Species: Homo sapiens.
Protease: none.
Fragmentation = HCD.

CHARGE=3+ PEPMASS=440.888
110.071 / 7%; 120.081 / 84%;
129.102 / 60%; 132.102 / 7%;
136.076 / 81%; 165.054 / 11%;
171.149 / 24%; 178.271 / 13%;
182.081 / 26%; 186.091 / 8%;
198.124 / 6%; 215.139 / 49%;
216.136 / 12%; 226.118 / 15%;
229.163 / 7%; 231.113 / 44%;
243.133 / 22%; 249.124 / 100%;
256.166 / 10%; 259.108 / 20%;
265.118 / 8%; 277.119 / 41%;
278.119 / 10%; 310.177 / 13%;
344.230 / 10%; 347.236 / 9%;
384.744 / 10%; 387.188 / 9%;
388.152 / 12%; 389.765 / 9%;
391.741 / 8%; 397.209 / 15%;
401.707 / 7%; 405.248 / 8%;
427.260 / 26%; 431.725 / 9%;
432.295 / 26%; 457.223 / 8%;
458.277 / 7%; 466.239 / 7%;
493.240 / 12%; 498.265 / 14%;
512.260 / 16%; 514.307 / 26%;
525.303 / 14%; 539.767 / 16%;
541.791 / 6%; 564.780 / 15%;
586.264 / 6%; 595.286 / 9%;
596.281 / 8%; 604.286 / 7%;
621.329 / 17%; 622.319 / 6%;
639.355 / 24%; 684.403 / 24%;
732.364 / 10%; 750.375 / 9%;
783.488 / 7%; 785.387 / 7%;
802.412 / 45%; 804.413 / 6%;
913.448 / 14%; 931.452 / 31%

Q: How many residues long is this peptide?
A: It contains 10 residues.

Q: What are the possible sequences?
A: IEFEYNKSKY 0.99

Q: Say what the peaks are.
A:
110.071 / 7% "?"; 120.081 / 84% "imm(F)";
129.102 / 60% "?"; 132.102 / 7% "?";
136.076 / 81% "imm(Y)"; 165.054 / 11% "?";
171.149 / 24% "?"; 178.271 / 13% "?";
182.081 / 26% "y1+"; 186.091 / 8% "?";
198.124 / 6% "int(KS-H2O)"; 215.139 / 49% "a2+";
216.136 / 12% "int(KS)"; 226.118 / 15% "?";
229.163 / 7% "?"; 231.113 / 44% "?";
243.133 / 22% "b2+"; 249.124 / 100% "int(EF-CO)";
256.166 / 10% "?"; 259.108 / 20% "int(EF-H2O)";
265.118 / 8% "?"; 277.119 / 41% "int(EF)";
278.119 / 10% "?"; 310.177 / 13% "y2+";
344.230 / 10% "int(KSK)"; 347.236 / 9% "?";
384.744 / 10% "?"; 387.188 / 9% "?";
388.152 / 12% "?"; 389.765 / 9% "?";
391.741 / 8% "?"; 397.209 / 15% "y3+";
401.707 / 7% "y6++"; 405.248 / 8% "?";
427.260 / 26% "?"; 431.725 / 9% "?";
432.295 / 26% "?"; 457.223 / 8% "y7-H2O++";
458.277 / 7% "?"; 466.239 / 7% "y7++";
493.240 / 12% "int(YNKS)"; 498.265 / 14% "?";
512.260 / 16% "?"; 514.307 / 26% "?";
525.303 / 14% "y4+"; 539.767 / 16% "y8++";
541.791 / 6% "?"; 564.780 / 15% "?";
586.264 / 6% "?"; 595.286 / 9% "y9-H2O++";
596.281 / 8% "?"; 604.286 / 7% "y9++";
621.329 / 17% "y5-H2O+"; 622.319 / 6% "y5-NH3+";
639.355 / 24% "y5+"; 684.403 / 24% "?";
732.364 / 10% "?"; 750.375 / 9% "?";
783.488 / 7% "?"; 785.387 / 7% "y6-NH3+";
802.412 / 45% "y6+"; 804.413 / 6% "?";
913.448 / 14% "y7-H2O+"; 931.452 / 31% "y7+"

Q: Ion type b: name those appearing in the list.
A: b2.

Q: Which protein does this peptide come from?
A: Vacuolar protein sorting-associated protein 26A (VPS26A, O75436), residues 176 to 185 (other genes whose proteins hold it: 1).